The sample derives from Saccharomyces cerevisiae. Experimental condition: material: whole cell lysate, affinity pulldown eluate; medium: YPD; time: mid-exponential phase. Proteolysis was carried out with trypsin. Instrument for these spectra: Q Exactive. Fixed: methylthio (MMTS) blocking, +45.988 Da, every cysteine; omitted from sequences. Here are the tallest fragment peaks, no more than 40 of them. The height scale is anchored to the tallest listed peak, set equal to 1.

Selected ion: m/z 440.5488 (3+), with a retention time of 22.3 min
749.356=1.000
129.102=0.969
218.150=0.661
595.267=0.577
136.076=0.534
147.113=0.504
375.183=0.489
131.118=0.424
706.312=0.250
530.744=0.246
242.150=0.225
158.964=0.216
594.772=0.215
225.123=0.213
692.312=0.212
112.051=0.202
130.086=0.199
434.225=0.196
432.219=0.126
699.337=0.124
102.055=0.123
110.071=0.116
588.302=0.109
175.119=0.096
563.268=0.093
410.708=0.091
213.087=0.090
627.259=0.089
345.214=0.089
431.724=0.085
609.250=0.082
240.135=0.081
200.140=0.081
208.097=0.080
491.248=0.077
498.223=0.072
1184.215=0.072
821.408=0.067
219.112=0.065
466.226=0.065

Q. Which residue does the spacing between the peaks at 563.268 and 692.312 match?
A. The match is glutamate (E): gap 129.044, residue mass 129.043.

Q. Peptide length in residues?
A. Number of residues: 11.

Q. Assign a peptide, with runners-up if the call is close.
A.
1. LQEEKEESEAK	very strong, 99%

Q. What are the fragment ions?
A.
- E immonium, 102.06
- y1-H2O, 129.10
- y1-NH3, 130.09
- y1, 147.11
- y2-H2O, 200.14
- y2, 218.15
- b2-NH3, 225.12
- b2, 242.15
- y7^2, 410.71
- y4, 434.23
- y8-H2O^2, 466.23
- y9-H2O^2, 530.74
- y5, 563.27
- y10-H2O^2, 594.77
- y10-NH3^2, 595.27
- y6, 692.31